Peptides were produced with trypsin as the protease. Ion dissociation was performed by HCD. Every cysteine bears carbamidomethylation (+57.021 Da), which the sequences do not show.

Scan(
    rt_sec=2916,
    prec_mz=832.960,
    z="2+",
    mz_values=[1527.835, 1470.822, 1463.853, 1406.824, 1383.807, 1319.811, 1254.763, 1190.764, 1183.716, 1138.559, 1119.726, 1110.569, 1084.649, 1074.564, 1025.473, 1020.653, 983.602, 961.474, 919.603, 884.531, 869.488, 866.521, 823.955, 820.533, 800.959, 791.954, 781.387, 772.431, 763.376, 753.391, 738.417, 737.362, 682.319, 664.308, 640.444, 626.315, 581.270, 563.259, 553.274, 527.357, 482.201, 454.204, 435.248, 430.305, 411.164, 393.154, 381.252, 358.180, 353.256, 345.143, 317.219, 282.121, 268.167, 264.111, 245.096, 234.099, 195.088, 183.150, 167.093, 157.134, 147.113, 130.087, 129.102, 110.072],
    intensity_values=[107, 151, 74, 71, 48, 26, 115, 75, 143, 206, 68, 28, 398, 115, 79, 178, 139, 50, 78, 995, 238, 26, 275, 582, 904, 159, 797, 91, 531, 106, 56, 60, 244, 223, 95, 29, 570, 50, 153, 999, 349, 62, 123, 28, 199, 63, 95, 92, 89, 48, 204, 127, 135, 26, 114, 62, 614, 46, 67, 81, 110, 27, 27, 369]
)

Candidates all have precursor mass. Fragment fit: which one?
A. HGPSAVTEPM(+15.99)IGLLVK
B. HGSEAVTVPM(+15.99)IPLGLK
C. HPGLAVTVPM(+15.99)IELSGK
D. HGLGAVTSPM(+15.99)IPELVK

The answer is B.

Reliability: very strong
What each peak is:
mz,ion
147.113,y1
317.219,y3
430.305,y4
527.357,y5
640.444,y6
884.531,y8
983.602,y9
1084.649,y10
1183.716,y11
1254.763,y12
1383.807,y13
1470.822,y14
195.088,b2
282.121,b3
411.164,b4
482.201,b5
581.270,b6
682.319,b7
781.387,b8
1025.473,b10
1138.559,b11
129.102,y1-H2O
130.087,y1-NH3
820.533,y8-CH4SO
919.603,y9-CH4SO
1020.653,y10-CH4SO
1406.824,y14-CH4SO
1463.853,y15-CH4SO
264.111,b3-H2O
393.154,b4-H2O
563.259,b6-H2O
664.308,b7-H2O
763.376,b8-H2O
961.474,b10-CH4SO
1074.564,b11-CH4SO
167.093,a2
454.204,a5
553.274,a6
753.391,a8
1110.569,a11
800.959,p-CH4SO++
823.955,p-H2O++
245.096,int PM(+15.99)
268.167,int PLG
345.143,int GSEA
358.180,int PM(+15.99)I
381.252,int IPLG
110.072,H immonium